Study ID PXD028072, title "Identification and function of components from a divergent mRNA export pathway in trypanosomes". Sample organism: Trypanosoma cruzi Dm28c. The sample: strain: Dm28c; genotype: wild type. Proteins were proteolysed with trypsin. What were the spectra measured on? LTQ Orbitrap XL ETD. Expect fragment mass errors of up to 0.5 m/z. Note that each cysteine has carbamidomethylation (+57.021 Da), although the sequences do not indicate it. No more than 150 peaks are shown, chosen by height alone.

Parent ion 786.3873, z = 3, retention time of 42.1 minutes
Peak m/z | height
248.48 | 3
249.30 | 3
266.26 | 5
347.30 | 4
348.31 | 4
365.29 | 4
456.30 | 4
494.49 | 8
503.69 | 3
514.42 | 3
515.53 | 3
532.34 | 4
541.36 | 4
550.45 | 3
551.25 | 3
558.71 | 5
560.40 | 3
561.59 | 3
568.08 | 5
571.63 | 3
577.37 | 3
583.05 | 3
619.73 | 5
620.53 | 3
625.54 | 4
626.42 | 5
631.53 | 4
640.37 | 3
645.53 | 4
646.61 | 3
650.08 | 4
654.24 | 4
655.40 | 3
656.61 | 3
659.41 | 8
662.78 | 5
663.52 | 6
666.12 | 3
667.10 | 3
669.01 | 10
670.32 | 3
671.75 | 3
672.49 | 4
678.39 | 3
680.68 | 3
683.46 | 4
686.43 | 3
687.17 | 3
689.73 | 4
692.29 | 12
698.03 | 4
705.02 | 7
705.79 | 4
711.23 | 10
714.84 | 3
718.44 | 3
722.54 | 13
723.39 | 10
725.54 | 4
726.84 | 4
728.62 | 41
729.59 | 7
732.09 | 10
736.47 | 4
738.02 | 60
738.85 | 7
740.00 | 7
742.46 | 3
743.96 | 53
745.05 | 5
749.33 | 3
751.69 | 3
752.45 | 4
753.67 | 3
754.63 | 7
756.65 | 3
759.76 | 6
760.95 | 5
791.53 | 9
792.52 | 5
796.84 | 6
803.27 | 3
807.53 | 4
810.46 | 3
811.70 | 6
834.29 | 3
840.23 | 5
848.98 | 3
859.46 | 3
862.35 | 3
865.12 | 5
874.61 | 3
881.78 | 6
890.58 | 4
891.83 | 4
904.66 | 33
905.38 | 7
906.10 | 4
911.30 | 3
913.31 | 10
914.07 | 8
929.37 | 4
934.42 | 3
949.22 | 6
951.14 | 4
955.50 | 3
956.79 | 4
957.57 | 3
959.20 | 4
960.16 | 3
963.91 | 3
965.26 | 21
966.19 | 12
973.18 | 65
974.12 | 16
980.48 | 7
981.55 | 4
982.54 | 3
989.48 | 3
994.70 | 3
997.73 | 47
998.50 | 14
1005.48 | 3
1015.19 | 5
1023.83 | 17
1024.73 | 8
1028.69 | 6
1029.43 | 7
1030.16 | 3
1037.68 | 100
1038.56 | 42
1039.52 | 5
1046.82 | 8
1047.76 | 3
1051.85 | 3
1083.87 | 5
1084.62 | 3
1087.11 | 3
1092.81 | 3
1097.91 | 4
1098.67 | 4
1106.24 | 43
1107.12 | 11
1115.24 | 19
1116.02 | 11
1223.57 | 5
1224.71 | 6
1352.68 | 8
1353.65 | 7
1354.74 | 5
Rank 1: [Gln->pyro-Glu]-QLEELRVENEELRGEHEHK
Estimated probability: 98%
Modified residues: cyclisation to pyroglutamate on the N-terminus; Chemical formula: C99H157N31O36; Theoretical neutral mass: 2356.1408 Da; Bonds covered: 9 of 18; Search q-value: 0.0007; Source protein: Flagellar attachment zone protein 1 conserved domain-containing protein (C4B63_49g71, A0A2V2V4Z1); Protein's organism: Trypanosoma cruzi
Fragment assignments: 1005.48 y8; 669.01 y16+++; 752.45 b6; 980.48 b8 +VE; 1223.57 b10 +NE; 1352.68 b11 +E; 904.66 b15++; 973.18 b16++ +H; 1037.68 b17++ +E; 692.29 b17+++; 1106.24 b18++ +H; 738.02 b18+++; 981.55 b8 isotope; 1353.65 b11 isotope